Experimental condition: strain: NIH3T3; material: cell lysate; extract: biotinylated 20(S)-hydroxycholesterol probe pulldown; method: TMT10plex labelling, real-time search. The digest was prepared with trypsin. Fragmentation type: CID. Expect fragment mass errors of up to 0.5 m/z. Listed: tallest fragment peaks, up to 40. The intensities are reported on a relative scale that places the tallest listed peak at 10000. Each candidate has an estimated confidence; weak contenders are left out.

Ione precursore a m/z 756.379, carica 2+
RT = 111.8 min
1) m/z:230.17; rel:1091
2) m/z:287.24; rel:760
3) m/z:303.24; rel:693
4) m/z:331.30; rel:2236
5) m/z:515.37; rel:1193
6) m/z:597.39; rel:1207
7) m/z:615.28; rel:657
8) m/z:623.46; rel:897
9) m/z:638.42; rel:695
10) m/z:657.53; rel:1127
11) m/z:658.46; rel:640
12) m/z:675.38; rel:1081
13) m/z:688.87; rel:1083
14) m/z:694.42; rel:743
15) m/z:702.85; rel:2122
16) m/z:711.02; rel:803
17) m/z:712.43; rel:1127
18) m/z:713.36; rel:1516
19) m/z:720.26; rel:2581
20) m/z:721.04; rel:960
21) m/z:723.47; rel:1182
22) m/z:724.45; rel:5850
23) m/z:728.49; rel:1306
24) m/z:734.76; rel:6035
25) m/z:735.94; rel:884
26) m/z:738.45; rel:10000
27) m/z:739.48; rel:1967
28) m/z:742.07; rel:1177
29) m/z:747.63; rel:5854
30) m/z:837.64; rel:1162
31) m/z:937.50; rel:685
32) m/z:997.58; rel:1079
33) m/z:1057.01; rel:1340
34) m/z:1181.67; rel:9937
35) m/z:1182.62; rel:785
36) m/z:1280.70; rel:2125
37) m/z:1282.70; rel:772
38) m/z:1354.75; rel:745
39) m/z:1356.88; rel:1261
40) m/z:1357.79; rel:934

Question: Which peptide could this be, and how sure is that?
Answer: (tmt)-TPFYVC(cam)PGEGR
Certainty: very strong

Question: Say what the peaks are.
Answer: a1 = 303.24 | b1 = 331.30 | y5 = 515.37 | y6 = 675.38 | b4 = 738.45 | b4 isotope = 739.48 | prec-H2O^2 = 747.63 | b5 = 837.64 | y8 = 937.50 | b6 = 997.58 | y10 = 1181.67 | y10 isotope = 1182.62 | b9 = 1280.70

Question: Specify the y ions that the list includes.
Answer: y5, y6, y8 and y10.

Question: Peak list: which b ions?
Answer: b1, b4, b5, b6 and b9.

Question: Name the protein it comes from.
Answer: DNA segment, Chr 17, human D6S56E 5 (D17H6S56E-5, A0ABJ3HKP8), residues 147 to 157.

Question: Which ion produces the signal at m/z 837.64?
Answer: m/z 837.64 represents b5, namely the first 5 residues (TPFYV), charge 1+.